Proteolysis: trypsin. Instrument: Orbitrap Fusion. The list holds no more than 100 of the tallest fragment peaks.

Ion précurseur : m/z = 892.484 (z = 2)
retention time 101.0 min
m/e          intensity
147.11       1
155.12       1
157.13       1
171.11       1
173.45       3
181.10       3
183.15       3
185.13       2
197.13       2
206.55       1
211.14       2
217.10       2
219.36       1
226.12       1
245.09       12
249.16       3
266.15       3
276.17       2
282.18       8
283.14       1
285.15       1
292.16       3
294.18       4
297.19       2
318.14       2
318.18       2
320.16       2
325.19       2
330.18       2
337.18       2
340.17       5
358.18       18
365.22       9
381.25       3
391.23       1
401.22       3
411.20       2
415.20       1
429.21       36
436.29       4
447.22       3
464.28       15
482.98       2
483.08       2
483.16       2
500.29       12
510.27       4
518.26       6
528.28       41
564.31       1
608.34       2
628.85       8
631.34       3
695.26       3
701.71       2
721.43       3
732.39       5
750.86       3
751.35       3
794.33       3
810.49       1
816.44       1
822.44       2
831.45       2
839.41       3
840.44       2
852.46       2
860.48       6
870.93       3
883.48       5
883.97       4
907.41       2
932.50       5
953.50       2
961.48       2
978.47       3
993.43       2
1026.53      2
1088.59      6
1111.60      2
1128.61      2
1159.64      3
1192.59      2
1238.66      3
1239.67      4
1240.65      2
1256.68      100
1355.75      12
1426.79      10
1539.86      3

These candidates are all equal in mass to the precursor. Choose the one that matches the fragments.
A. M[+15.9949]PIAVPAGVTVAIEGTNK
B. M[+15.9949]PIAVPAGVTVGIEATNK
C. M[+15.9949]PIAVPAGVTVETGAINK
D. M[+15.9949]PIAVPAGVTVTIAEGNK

Answer: D
The b and y ions that match come to 17 for A, 17 for B, 17 for C and 21 for D.

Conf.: 99%
Annotation: 1256.68 y13+; 528.28 b5+; 429.21 b4+; 358.18 b3+; 464.28 b5-CH4SO+; 1355.75 y14+; 245.09 b2+; 500.29 a5+; 1426.79 y15+; 365.22 b4-CH4SO+; 282.18 internal-PIA; 628.85 y13++; 860.48 precursor-CH4SO++; 1088.59 y11+; 518.26 y5+; 883.48 precursor-H2O++; 340.17 b3-H2O+; 932.50 y9+; 732.39 y7+; 1239.67 y13-NH3+; 294.18 b3-CH4SO+; 883.97 precursor-NH3++; 510.27 b5-H2O+; 183.15 internal-PI-CO; 381.25 internal-PIAV; 181.10 b2-CH4SO+; 631.34 y6+; 401.22 a4+; 1159.64 y12+; 447.22 y4+; 1539.86 y16+; 1238.66 y13-H2O+; 831.45 y8+; 217.10 a2+; 197.13 internal-VP; 330.18 a3+; 211.14 internal-PI; 411.20 b4-H2O+; 185.13 internal-IA; 852.46 b9+; 325.19 internal-VPAG; 318.18 y3+; 953.50 b10+; 171.11 internal-AV; 147.11 y1+; 157.13 internal-IA-CO; 226.12 internal-PAG